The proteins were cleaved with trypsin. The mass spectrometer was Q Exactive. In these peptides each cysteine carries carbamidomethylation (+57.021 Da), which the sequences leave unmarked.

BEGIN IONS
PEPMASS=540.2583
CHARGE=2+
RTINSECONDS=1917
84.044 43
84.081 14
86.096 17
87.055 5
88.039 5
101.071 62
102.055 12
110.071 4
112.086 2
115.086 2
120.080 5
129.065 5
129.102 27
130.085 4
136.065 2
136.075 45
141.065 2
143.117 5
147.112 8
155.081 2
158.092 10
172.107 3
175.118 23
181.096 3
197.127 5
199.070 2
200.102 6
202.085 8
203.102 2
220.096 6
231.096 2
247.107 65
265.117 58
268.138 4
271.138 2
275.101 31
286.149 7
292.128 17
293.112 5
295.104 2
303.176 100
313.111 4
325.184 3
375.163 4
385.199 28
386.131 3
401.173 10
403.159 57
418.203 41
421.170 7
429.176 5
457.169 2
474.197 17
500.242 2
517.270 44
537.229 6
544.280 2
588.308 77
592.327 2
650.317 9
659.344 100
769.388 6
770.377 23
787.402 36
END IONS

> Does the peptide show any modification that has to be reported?
The answer is no.

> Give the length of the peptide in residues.
Residue count: 10.

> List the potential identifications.
EYQAAVDGAR
Certainty: 99%

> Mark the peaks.
84.044 = imm. E-H2O, 88.039 = imm. D, 101.071 = imm. Q, 102.055 = a1, 112.086 = imm. R-NH3, 129.065 = int GA, 136.075 = imm. Y, 158.092 = y1-NH3, 172.107 = int QA-CO, 175.118 = y1, 200.102 = int QA, 265.117 = a2, 271.138 = int QAA, 275.101 = b2-H2O, 286.149 = y3-NH3, 292.128 = int YQ, 293.112 = b2, 303.176 = y3, 385.199 = y8-H2O^2, 401.173 = y4-NH3, 403.159 = b3-H2O, 418.203 = y4, 421.170 = b3, 474.197 = b4-H2O, 500.242 = y5-NH3, 517.270 = y5, 588.308 = y6, 659.344 = y7, 769.388 = y8-H2O, 770.377 = y8-NH3, 787.402 = y8

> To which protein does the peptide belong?
Clathrin heavy chain (MEDL_5852, A0A8S3Q3R5), residues 1267 to 1276.